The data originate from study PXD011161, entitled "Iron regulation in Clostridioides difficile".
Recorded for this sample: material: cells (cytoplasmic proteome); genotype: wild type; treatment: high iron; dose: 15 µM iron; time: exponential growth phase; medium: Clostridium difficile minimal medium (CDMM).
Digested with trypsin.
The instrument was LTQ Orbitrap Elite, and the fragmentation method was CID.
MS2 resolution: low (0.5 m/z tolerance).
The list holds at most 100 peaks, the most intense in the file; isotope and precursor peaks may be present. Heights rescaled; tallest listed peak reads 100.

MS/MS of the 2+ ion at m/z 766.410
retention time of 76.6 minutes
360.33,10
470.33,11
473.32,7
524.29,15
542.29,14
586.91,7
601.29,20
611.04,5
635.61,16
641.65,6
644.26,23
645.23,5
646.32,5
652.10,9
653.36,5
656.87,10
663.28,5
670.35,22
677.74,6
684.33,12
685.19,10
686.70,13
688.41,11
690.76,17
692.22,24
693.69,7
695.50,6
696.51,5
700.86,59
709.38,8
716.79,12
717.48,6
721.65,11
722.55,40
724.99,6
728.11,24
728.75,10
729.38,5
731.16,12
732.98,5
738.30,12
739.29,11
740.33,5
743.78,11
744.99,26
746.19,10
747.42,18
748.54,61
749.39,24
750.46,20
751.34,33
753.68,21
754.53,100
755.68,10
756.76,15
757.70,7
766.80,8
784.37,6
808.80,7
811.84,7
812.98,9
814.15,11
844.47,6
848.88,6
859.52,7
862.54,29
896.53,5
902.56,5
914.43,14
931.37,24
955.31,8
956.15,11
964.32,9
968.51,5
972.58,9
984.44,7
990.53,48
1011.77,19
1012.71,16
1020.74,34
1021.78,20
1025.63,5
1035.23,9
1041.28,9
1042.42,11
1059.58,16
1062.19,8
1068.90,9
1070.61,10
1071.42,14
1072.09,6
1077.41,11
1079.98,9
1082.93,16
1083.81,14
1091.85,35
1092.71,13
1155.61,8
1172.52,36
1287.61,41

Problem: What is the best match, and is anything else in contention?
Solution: NLNSIQNFGAIDIL
Reliability: high, 99%
Next best: none close

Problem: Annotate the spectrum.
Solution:
y3 360.33
y4 473.32
b5-H2O 524.29
b5 542.29
y6 601.29
b6-NH3 653.36
b6 670.35
y7 748.54
y7 M+1 749.39
b7 784.37
y8-H2O 844.47
y8 862.54
b8-NH3 914.43
b8 931.37
y9 990.53
b10-NH3 1042.42
b10 1059.58
b11-NH3 1155.61
b11 1172.52
b12 1287.61

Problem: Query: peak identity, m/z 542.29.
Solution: Peak at m/z 542.29, assigned b5: the first 5 residues (NLNSI), charge 1+.